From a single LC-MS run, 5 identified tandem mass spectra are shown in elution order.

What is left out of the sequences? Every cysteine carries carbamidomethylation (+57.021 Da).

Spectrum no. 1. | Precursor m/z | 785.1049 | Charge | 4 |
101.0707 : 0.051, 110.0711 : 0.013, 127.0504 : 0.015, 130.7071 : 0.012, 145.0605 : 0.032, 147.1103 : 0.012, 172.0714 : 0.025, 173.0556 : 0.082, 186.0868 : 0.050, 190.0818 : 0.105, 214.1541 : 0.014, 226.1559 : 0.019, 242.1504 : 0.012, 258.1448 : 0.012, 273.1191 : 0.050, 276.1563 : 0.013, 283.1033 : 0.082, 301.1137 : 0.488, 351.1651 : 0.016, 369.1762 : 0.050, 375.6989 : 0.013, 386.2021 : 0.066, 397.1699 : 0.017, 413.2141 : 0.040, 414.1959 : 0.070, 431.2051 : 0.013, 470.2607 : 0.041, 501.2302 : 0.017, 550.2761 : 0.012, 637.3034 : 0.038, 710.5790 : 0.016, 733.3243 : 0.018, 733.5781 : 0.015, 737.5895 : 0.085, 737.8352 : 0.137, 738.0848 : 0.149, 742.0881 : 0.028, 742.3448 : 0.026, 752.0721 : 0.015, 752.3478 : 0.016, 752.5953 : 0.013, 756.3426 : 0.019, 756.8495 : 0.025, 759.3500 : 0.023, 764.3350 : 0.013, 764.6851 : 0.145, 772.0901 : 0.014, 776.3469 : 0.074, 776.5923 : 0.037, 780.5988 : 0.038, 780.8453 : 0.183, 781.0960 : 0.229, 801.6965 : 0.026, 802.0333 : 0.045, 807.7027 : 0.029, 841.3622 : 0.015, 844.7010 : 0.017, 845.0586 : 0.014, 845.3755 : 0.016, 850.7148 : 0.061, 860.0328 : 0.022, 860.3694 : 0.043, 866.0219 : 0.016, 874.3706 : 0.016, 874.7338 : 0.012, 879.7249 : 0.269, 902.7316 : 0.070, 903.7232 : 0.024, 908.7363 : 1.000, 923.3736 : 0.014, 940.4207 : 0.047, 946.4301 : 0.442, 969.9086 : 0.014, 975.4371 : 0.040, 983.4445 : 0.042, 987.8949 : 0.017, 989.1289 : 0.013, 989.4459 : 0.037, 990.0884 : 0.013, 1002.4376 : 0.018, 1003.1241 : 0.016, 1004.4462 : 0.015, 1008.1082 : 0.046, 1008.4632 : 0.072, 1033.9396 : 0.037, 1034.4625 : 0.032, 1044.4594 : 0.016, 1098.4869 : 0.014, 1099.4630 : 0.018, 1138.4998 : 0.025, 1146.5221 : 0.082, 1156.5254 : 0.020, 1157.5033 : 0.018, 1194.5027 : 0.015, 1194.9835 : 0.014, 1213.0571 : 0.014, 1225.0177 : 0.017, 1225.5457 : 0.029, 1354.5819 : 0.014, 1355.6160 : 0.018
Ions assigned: 101.0707 imm(Q), 110.0711 imm(H), 145.0605 a2+, 147.1103 y1+, 173.0556 b2+, 186.0868 internal-GQ, 214.1541 internal-QI-CO, 226.1559 internal-PK, 242.1504 internal-QI, 258.1448 y2-H2O+, 273.1191 a3+, 276.1563 y2+, 283.1033 b3-H2O+, 301.1137 b3+, 375.6989 y6++, 386.2021 a4+, 397.1699 b4-NH3+, 413.2141 y3+, 414.1959 b4+, 501.2302 b5+, 550.2761 y4+, 637.3034 y5+, 742.0881 y25++++, 742.3448 y25++++ iso1, 756.3426 y26++++, 764.6851 y19+++, 776.3469 y13++, 780.5988 parent-H2O++++, 780.8453 parent-NH3++++, 781.0960 parent-NH3++++ iso1, 807.7027 y20+++, 850.7148 y21+++, 879.7249 y22+++, 908.7363 y23+++, 946.4301 y24+++, 969.9086 y16++, 989.1289 y25+++, 1008.1082 y26+++, 1033.9396 y17++, 1138.4998 y10+, 1146.5221 y19++, 1194.5027 b21++, 1354.5819 b24-NH3++
Peptide call: N(deam)GQISSEEPKQEEEREQGSDEISHHEK (very likely, 95%)
Formula: C126H197N39O55; Intensity explained: 70%; Protein: Caldesmon (CALD1, Q05682); Protein positions: 230-256

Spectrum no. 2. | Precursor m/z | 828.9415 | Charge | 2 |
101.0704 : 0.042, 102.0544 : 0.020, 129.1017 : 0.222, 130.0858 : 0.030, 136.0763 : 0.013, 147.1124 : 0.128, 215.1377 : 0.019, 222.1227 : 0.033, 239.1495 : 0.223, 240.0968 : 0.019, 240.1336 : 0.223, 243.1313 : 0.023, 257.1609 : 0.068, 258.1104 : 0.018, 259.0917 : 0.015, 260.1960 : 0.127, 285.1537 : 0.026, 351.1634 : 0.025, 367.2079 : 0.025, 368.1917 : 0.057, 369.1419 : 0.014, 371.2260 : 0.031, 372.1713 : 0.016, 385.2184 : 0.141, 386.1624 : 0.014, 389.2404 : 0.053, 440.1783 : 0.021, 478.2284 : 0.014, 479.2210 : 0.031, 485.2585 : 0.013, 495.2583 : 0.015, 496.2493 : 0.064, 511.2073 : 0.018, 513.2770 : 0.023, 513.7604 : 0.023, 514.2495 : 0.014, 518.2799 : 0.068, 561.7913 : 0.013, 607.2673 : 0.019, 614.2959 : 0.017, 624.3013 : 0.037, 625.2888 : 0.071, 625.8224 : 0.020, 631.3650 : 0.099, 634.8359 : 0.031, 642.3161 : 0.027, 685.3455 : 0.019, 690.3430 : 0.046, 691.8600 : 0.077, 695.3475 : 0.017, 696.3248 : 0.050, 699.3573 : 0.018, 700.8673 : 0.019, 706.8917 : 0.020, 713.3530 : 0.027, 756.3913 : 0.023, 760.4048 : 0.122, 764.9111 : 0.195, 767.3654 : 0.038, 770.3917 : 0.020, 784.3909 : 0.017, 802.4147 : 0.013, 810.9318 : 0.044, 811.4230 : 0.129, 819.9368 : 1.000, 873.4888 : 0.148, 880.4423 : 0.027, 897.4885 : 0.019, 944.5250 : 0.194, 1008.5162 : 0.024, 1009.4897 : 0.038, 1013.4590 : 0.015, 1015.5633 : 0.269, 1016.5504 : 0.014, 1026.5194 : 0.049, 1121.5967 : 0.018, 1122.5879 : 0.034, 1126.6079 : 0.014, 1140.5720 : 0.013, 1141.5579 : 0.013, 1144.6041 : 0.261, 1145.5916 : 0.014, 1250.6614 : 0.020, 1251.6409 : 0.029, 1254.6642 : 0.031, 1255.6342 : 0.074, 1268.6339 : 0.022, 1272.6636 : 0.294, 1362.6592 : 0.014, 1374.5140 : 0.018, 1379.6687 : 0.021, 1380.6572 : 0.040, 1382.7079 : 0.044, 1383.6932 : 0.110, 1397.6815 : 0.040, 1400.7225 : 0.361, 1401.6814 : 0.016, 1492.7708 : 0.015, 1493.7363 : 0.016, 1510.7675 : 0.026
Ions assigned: 101.0704 a1+, 102.0544 imm(E), 129.1017 y1-H2O+, 130.0858 y1-NH3+, 147.1124 y1+, 215.1377 internal-LE-CO, 239.1495 b2-H2O+, 240.1336 b2-NH3+, 243.1313 internal-LE, 257.1609 b2+, 259.0917 internal-EE, 260.1960 y2+, 367.2079 b3-H2O+, 368.1917 b3-NH3+, 371.2260 y3-H2O+, 385.2184 b3+, 386.1624 internal-QQE, 389.2404 y3+, 485.2585 internal-LELE, 496.2493 b4-NH3+, 513.2770 b4+, 513.7604 b9++, 518.2799 y4+, 561.7913 b10-NH3++, 624.3013 b5-H2O+, 625.2888 b5-NH3+, 625.8224 b11-H2O++, 631.3650 y5+, 642.3161 b5+, 690.3430 b12-H2O++, 691.8600 y12-H2O++, 695.3475 b6-H2O+, 696.3248 b6-NH3+, 700.8673 y12++, 713.3530 b6+, 756.3913 y13-NH3++, 760.4048 y6+, 764.9111 y13++, 767.3654 b7-NH3+, 784.3909 b7+, 819.9368 parent-H2O++, 873.4888 y7+, 880.4423 b8-NH3+, 944.5250 y8+, 1008.5162 b9-H2O+, 1009.4897 b9-NH3+, 1015.5633 y9+, 1026.5194 b9+, 1121.5967 b10-H2O+, 1144.6041 y10+, 1254.6642 y11-H2O+, 1255.6342 y11-NH3+, 1268.6339 b11+, 1272.6636 y11+, 1379.6687 b12-H2O+, 1380.6572 b12-NH3+, 1382.7079 y12-H2O+, 1383.6932 y12-NH3+, 1397.6815 b12+, 1400.7225 y12+, 1492.7708 b13-H2O+, 1493.7363 b13-NH3+, 1510.7675 b13+
Peptide call: QKQQEAALELEELK (near certain, 99%)
Formula: C71H121N19O26; Intensity explained: 87%; Protein: Caldesmon (CALD1, Q05682); Protein positions: 556-569

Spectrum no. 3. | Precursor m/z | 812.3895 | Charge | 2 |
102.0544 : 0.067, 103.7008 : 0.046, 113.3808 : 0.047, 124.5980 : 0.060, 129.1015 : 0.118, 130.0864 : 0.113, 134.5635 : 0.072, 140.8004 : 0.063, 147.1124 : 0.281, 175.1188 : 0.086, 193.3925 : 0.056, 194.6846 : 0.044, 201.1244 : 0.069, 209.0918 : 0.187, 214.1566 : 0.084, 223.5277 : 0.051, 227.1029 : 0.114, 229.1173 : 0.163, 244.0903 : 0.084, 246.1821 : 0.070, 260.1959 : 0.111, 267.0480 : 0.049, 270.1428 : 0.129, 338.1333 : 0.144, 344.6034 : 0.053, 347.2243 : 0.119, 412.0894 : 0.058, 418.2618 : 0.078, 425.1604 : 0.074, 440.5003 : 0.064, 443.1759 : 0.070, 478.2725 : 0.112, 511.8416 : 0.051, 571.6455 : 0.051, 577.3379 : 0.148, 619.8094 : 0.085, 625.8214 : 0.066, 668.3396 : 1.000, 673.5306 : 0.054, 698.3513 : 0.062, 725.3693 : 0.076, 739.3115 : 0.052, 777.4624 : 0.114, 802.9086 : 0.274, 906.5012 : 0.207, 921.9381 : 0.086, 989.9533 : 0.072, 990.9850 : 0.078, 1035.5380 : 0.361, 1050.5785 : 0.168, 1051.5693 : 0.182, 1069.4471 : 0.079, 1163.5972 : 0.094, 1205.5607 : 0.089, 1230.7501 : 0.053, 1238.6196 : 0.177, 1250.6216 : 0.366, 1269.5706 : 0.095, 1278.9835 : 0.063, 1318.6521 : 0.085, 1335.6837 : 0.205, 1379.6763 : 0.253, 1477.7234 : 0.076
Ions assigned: 102.0544 imm(E), 129.1015 y1-H2O+, 130.0864 y1-NH3+, 147.1124 y1+, 227.1029 b2-H2O+, 260.1959 y2+, 347.2243 y3+, 443.1759 b4-H2O+, 478.2725 y4+, 577.3379 y5+, 625.8214 y11++, 777.4624 y7+, 906.5012 y8+, 1035.5380 y9+, 1163.5972 y10+, 1250.6216 y11+, 1379.6763 y12+
Peptide call: (ac)-TTESQEETVVMSLK (near certain, 99%)
Formula: C67H114N16O28S; Intensity explained: 35%; Protein: Caldesmon (CALD1, Q05682); Protein positions: 216-229

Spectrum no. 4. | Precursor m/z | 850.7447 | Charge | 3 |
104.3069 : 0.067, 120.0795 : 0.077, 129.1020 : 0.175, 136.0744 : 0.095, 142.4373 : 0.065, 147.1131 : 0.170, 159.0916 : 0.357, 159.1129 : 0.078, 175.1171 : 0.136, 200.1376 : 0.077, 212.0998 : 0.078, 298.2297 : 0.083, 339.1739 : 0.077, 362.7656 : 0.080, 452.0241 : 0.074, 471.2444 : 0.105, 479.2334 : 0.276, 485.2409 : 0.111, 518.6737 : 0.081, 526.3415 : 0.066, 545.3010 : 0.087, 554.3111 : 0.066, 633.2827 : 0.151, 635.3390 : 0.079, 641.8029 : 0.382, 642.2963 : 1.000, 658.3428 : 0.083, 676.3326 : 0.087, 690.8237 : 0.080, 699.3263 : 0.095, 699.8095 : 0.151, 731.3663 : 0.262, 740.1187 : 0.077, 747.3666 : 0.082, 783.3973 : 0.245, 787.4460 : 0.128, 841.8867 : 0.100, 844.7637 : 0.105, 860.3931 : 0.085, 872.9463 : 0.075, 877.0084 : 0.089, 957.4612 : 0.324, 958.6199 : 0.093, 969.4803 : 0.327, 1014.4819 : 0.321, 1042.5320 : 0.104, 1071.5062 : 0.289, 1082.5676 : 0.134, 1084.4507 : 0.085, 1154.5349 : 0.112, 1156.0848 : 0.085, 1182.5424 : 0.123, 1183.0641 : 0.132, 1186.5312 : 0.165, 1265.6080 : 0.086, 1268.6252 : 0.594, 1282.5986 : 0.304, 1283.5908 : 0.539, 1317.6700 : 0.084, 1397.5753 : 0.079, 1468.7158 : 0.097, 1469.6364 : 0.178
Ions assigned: 159.0916 imm(W), 175.1171 y1+, 479.2334 y8++, 485.2409 b8++, 545.3010 y4+, 633.2827 y12-NH3++, 641.8029 y12++, 731.3663 y6+, 783.3973 b7+, 957.4612 y8+, 969.4803 b8+, 1014.4819 y9+, 1071.5062 y10+, 1082.5676 b9+, 1268.6252 b11+, 1282.5986 y12+
Peptide call: (ac)-KIDAAQNWLADPNGGPEGEEQIR (near certain, 99%)
Formula: C109H168N32O39; Intensity explained: 43%; Protein: Vinculin (VCL, P18206); Protein positions: 387-409

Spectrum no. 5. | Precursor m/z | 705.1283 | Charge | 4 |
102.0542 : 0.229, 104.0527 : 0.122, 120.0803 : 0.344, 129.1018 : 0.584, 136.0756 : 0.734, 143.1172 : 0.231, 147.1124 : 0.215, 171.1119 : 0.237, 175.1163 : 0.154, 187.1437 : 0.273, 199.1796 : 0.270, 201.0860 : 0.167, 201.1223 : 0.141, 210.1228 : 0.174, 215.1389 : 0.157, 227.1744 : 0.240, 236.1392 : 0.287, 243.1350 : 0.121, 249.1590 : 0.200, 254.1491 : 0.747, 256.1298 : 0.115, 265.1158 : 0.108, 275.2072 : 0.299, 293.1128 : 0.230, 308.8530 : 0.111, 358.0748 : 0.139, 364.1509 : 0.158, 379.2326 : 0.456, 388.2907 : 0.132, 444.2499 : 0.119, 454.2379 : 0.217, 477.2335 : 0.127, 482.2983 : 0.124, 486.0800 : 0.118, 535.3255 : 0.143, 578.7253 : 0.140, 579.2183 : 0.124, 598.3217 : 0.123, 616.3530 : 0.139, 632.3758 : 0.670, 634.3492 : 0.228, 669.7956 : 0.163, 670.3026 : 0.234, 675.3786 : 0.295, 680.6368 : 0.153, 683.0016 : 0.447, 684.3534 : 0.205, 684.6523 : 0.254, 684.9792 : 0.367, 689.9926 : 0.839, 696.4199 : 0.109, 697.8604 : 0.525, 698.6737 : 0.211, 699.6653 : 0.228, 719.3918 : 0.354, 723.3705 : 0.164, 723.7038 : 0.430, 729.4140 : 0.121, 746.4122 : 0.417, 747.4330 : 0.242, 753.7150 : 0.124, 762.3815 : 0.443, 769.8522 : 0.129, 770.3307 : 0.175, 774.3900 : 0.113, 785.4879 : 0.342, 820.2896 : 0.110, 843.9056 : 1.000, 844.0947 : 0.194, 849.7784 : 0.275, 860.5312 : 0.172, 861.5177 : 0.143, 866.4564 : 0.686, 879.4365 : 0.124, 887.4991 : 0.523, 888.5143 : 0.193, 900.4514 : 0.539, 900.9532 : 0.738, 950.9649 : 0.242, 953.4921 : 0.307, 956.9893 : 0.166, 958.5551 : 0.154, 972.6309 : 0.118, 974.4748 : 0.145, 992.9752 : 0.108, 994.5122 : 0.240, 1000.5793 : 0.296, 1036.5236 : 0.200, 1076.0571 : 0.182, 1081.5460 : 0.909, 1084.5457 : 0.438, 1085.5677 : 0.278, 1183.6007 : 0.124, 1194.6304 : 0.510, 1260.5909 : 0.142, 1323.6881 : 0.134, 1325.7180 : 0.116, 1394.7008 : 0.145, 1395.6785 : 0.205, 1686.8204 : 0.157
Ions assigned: 102.0542 imm(E), 120.0803 imm(F), 129.1018 y1-H2O+, 136.0756 imm(Y), 147.1124 y1+, 187.1437 internal-TI-CO, 199.1796 internal-IL-CO, 201.0860 internal-EA, 201.1223 internal-LS, 215.1389 internal-TI, 227.1744 internal-IL, 254.1491 b2-H2O+, 256.1298 internal-PGT, 265.1158 internal-YE-CO, 275.2072 y2+, 293.1128 internal-YE, 364.1509 internal-YEA, 379.2326 internal-PPLA, 388.2907 y3+, 444.2499 b9-H2O++, 477.2335 internal-LYEA, 482.2983 internal-PGTIL, 632.3758 b6-H2O+, 697.8604 y12++, 719.3918 y6+, 723.3705 y19+++, 729.4140 b7-H2O+, 747.4330 b7+, 762.3815 y13++, 843.9056 y14++, 866.4564 y7+, 887.4991 b9-H2O+, 900.4514 y15++, 900.9532 y15++ iso1, 956.9893 y16++, 994.5122 y8+, 1000.5793 b10-H2O+, 1076.0571 y19-NH3++, 1081.5460 y9+, 1084.5457 y19++, 1194.6304 y10+, 1323.6881 y11+, 1394.7008 y12+, 1686.8204 y14+
Peptide call: (ac)-TKPPLAPGTILYEAELSQFSEDIKK (very likely, 95%)
Formula: C129H205N29O41; Intensity explained: 57%; Protein: Protein Niban 1 (NIBAN1, Q9BZQ8); Protein positions: 61-85

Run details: Sampled organism(s): Homo sapiens. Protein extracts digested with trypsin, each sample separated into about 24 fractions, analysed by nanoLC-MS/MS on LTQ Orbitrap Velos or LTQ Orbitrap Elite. Protein digestion was performed with trypsin. Peptides were fragmented with HCD.